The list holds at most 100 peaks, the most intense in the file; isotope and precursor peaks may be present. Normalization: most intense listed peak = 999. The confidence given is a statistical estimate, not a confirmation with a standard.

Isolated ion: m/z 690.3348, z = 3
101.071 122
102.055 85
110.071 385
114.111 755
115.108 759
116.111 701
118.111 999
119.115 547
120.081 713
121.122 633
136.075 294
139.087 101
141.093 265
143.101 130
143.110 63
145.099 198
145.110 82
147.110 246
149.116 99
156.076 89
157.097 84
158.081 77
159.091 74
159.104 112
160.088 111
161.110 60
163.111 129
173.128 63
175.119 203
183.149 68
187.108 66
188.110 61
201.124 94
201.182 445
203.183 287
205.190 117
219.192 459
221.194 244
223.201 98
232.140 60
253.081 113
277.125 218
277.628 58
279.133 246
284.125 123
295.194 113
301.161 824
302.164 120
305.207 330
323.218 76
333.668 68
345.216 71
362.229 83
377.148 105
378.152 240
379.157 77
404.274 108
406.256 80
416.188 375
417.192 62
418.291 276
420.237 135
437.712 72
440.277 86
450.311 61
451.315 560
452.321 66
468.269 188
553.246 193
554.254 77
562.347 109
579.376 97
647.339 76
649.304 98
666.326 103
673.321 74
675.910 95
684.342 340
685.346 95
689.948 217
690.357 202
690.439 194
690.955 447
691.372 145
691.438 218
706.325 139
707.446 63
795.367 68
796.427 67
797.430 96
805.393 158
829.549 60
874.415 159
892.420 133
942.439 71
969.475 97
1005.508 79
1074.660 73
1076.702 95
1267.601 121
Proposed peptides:
1. [+304.2054]-YTDLGDGTFELHN[-17.0265]SGR: 0.75
Observed mass: 2067.983 Da
Marked peaks: {"102.055": "immonium E", "110.071": "immonium H", "114.111": "tag reporter", "115.108": "tag reporter", "116.111": "tag reporter", "118.111": "tag reporter", "119.115": "tag reporter", "121.122": "tag reporter", "136.075": "immonium Y", "160.088": "y3²⁺", "175.119": "y1", "232.140": "y2", "277.125": "y5²⁺", "277.628": "y5²⁺+i", "301.161": "y3-H2O", "302.164": "y3-H2O+i", "333.668": "y6²⁺", "416.188": "y4", "417.192": "y4+i", "440.277": "a1", "468.269": "b1", "553.246": "y5", "554.254": "y5+i", "649.304": "y6-NH3", "666.326": "y6", "684.342": "b3", "685.346": "b3+i", "795.367": "y7", "797.430": "b4", "942.439": "y8", "969.475": "b6"}

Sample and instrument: Sample source (organism): Penaeus vannamei. Experimental condition: material: hepatopancreas; treatment: white spot syndrome virus infection; time: 12 h post infection. For digestion, trypsin was used. Instrument = Q Exactive HF.